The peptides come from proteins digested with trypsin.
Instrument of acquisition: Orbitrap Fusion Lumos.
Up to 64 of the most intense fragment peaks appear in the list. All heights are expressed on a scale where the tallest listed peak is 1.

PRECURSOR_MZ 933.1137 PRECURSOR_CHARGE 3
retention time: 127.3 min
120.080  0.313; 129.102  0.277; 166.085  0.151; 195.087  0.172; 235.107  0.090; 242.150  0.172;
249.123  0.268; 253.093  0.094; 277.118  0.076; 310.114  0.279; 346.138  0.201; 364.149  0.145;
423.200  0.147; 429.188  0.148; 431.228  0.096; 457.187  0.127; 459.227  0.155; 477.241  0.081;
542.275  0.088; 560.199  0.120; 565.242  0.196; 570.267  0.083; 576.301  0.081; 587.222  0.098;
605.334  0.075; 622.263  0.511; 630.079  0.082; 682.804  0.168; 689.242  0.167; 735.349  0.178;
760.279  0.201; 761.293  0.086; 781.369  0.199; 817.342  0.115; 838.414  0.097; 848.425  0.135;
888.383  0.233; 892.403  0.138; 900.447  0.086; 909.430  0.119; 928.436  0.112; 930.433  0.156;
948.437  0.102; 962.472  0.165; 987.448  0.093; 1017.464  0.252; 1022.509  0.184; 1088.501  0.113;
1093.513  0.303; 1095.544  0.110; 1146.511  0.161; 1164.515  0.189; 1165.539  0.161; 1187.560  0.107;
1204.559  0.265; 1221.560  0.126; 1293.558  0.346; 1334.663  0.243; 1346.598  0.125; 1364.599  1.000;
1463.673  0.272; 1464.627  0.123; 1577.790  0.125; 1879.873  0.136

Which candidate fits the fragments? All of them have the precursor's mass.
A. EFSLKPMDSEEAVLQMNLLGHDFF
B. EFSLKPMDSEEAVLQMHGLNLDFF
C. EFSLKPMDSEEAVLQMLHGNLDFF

Option A. b and y ions that find a matching peak: 19 for A, 15 for B and 15 for C.

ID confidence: 99%
Annotated peaks: 1364.599: b(12); 622.263: y(5); 1293.558: b(11); 120.080: immonium F; 1093.513: y(9); 310.114: internal-GHD; 1463.673: b(13); 249.123: a(2); 1204.559: y(10)-17; 1017.464: b(9)-18; 1334.663: y(11); 346.138: b(3)-18; 565.242: y(4); 1164.515: b(10); 735.349: y(6); 195.087: internal-GH; 242.150: internal-LQ; 682.804: b(12)(2+); 689.242: internal-PMDSEE; 962.472: y(8); 1146.511: b(10)-18; 930.433: b(8)-18; 459.227: b(4)-18; 166.085: y(1); 423.200: internal-LGHD; 364.149: b(3); 848.425: y(7); 1221.560: y(10); 1346.598: b(12)-18; 560.199: internal-PMDSE; 909.430: b(16)-18(2+); 1088.501: y(19)-17(2+); 948.437: b(8); 253.093: internal-HD; 235.107: internal-FS; 477.241: b(4); 277.118: b(2); 605.334: b(5)